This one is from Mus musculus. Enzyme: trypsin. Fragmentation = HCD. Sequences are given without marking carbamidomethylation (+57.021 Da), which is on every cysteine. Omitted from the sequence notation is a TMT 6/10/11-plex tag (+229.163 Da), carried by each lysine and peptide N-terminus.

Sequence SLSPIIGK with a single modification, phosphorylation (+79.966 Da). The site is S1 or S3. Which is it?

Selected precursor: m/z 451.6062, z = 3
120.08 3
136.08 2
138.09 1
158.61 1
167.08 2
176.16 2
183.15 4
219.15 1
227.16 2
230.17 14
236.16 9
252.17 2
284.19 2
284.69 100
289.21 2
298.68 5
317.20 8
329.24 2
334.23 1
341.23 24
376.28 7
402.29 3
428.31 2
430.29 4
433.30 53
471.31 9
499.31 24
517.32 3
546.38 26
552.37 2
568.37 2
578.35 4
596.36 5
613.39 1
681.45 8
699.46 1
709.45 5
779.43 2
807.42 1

The modification resides on S3; written in full, SLS[Phospho]PIIGK. The ions b1 at 317.20 and b2 at 430.29 fit S3 and not S1.

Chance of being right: 0.99
Peak labels:
y1 376.28
y2 433.30
y3 546.38
b1 317.20
b2 430.29
b5 807.42
b3-H3PO4 499.31
b4-H3PO4 596.36
b5-H3PO4 709.45
a1 289.21
a2 402.29
a5 779.43
intact tag 230.17